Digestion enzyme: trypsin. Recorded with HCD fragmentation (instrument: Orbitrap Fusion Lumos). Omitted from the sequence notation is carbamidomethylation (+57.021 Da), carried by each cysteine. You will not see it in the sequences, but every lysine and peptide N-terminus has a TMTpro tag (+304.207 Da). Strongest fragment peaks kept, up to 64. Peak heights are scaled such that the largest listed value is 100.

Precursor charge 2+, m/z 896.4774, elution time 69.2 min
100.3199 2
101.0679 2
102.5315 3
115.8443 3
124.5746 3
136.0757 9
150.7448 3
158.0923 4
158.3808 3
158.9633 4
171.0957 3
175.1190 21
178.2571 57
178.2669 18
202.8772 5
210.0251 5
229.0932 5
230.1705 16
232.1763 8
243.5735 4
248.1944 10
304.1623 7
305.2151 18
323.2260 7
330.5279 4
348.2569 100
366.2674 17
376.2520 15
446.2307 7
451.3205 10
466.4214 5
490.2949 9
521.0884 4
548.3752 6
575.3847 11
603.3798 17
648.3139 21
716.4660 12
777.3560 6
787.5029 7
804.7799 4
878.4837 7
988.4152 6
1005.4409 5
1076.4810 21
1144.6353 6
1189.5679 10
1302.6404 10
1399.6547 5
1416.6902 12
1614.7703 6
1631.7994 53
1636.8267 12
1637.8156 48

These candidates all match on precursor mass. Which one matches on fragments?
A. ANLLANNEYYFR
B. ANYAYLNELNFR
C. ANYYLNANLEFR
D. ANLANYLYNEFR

Choice A, ANLLANNEYYFR.

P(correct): 90%
Annotated peaks: 136.0757 [Imm-Y], 158.0923 [y1-17], 175.1190 [y1], 229.0932 [int(NN)], 305.2151 [cleaved tag], 348.2569 [a1], 376.2520 [b1], 490.2949 [b2], 575.3847 [a3], 603.3798 [b3], 648.3139 [y4], 716.4660 [b4], 777.3560 [y5], 787.5029 [b5], 988.4152 [y7-17], 1005.4409 [y7], 1076.4810 [y8], 1144.6353 [b8], 1189.5679 [y9], 1302.6404 [y10], 1399.6547 [y11-17], 1416.6902 [y11]